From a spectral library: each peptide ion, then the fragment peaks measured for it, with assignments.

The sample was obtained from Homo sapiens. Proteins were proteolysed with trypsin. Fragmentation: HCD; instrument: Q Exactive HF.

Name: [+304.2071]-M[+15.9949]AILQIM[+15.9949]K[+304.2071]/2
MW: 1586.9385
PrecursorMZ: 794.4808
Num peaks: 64
110.072 13
136.076 9
173.150 5
175.119 5
230.171 26
233.181 25
276.217 10
277.220 11
305.215 29 whole tag
323.225 6
348.257 7
360.257 5
376.288 11
388.252 17
388.289 11
404.283 7
451.321 38 y1
452.251 18 b1
459.289 25 b2-CH4SO
495.293 5 a2
508.342 9
518.329 5
518.365 7
523.288 20 b2
534.358 36 y2-CH4SO
544.379 9
572.374 33 b3-CH4SO
598.357 16 y2
608.378 8 a3
636.372 24 b3
647.443 24 y3-CH4SO
685.458 27 b4-CH4SO
711.442 12 y3
721.461 6 a4
730.480 100
736.431 5
749.457 17 b4
754.968 6
758.475 7
762.479 65 prec-CH4SO(2+)
775.502 19 y4-CH4SO
813.517 36 b5-CH4SO
839.499 8 y4
877.517 19 b5
888.585 21 y5-CH4SO
898.607 9
926.601 20 b6-CH4SO
952.586 9 y5
962.605 7 a6
990.602 7 b6
1001.672 7 y6-CH4SO
1009.643 5
1072.708 8 y7-CH4SO
1298.815 19
1299.815 41
1304.835 23
1305.835 40
1362.817 14
1363.814 25
1368.836 11
1369.833 25
1427.807 8
1432.804 5
1433.825 8
Match probability: 0.99

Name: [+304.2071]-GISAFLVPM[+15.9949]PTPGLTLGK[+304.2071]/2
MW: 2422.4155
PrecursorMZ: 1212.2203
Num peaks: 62
101.233 3
109.961 2
110.288 3
110.292 3
114.281 3
124.000 2
125.341 2
146.252 2
153.102 2
166.455 3
181.098 3
201.423 2
230.170 12
245.096 9 PM[+15.9949] internal
276.920 2
303.259 6
303.281 5
305.215 7 whole tag
355.228 2
362.236 15 b1
379.199 3
425.186 3
443.198 5 PM[+15.9949]PT internal
447.326 9 a2
451.321 16 y1
475.321 22 b2
508.343 30 y2
562.355 18 b3
605.396 5 a4
615.381 4 b4-H2O
621.428 17 y3
633.391 27 b4
710.351 4
716.409 3 y11(2+)
722.475 22 y4
752.465 13 a5
779.461 4
780.459 74 b5
835.560 3 y5
865.544 12 a6
892.572 5 y6
893.543 100 b6
939.125 3
964.615 14 a7
989.633 59 y7
991.618 4
992.612 92 b7
1018.182 3
1138.664 3
1143.706 3
1169.717 3 y9-H2O
1180.719 3
1187.734 33 y9
1224.908 3
1270.777 4 y10-CH4SO
1349.814 4
1367.823 47 y11-CH4SO
1431.826 24 y11
1466.895 7 y12-CH4SO
1670.627 3
2205.306 4
2268.361 3
Match probability: 0.99

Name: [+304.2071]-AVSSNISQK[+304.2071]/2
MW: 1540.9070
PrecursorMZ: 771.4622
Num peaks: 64
173.150 6
179.170 7
230.170 36
232.177 7
233.180 32
305.215 35 whole tag
348.257 16 a1
376.252 75 b1
388.288 13
392.246 8
447.326 9 a2
451.320 75 y1
475.320 46 b2
506.275 4
550.390 8
562.353 26 b3
579.380 24 y2
621.426 4
631.373 6 b4-H2O
648.400 4 y3-H2O
649.384 14 b4
666.412 62 y3
678.447 13
694.370 10
735.433 6 a5
745.418 6 b5-H2O
749.487 12
762.459 10 prec-H2O(2+)
762.954 15 prec-NH3(2+)
763.429 49 b5
779.495 14 y4
793.438 12
848.513 9 a6
864.476 10
876.513 39 b6
893.540 10 y5
912.486 4
921.495 6
945.534 4 b7-H2O
963.545 17 b7
980.572 15 y6
992.532 11
1049.620 4
1063.607 5 a8
1067.604 24 y7
1073.592 5 b8-H2O
1091.602 20 b8
1109.615 8
1150.668 4
1158.627 4
1166.670 16 y8
1237.707 11
1309.745 7
1312.753 10
1351.769 4
1362.774 4
1363.763 13
1368.788 7
1369.779 13
1380.781 55
1381.780 97
1385.804 7
1386.800 78
1387.800 100
Match probability: 0.99